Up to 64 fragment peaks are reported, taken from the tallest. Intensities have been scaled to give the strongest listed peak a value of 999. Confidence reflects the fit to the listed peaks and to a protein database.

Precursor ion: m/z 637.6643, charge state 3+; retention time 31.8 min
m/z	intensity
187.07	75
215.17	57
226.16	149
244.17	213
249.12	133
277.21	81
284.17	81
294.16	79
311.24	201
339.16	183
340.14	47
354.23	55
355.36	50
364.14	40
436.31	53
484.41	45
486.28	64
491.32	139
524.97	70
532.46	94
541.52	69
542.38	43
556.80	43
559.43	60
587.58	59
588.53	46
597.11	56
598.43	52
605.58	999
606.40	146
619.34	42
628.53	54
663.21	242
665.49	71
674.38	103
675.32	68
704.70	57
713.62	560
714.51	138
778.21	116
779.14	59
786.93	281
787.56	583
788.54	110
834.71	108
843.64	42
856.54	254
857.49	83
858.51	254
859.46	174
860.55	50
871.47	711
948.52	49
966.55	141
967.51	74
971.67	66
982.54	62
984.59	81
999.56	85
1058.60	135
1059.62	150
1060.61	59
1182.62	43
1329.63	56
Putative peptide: [Gln->pyro-Glu]-QNIFTDPQKPMRVEPK (prob. 99%)
Mods: cyclisation to pyroglutamate on the N-terminus; Molecular formula: C85H135N23O25S; Precursor error: -0.5 ppm; Share of listed intensity explained: 46%; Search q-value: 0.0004
Peak labels:
187.07	75	?
215.17	57	?
226.16	149	b2+
244.17	213	y2+
249.12	133	?
277.21	81	?
284.17	81	?
294.16	79	?
311.24	201	a3+
339.16	183	b3+
340.14	47	?
354.23	55	?
355.36	50	?
364.14	40	?
436.31	53	?
484.41	45	?
486.28	64	b4+
491.32	139	?
524.97	70	?
532.46	94	?
541.52	69	?
542.38	43	?
556.80	43	?
559.43	60	?
587.58	59	?
588.53	46	?
597.11	56	?
598.43	52	?
605.58	999	y10++
606.40	146	?
619.34	42	?
628.53	54	y5+
663.21	242	y11++
665.49	71	?
674.38	103	a6+
675.32	68	?
704.70	57	?
713.62	560	y12++
714.51	138	?
778.21	116	y13-H2O++
779.14	59	?
786.93	281	y13++
787.56	583	?
788.54	110	?
834.71	108	b14++ or y14-H2O++
843.64	42	y14++
856.54	254	y7+
857.49	83	y7+ isotope
858.51	254	?
859.46	174	?
860.55	50	?
871.47	711	?
948.52	49	?
966.55	141	y8-H2O+
967.51	74	y8-H2O+ isotope
971.67	66	?
982.54	62	?
984.59	81	y8+
999.56	85	?
1058.60	135	?
1059.62	150	?
1060.61	59	?
1182.62	43	?
1329.63	56	?

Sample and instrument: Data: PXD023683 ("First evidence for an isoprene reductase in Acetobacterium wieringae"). The sample: organism: enrichment culture (Acetobacterium wieringae and Comamonas sp.); material: cells; medium: H2/bicarbonate minimal medium; treatment: no isoprene; time: 10 days. Digestion was done with trypsin. Fragmentation by HCD; spectra measured on Orbitrap Fusion Lumos. Expect fragment mass errors of up to 0.5 m/z.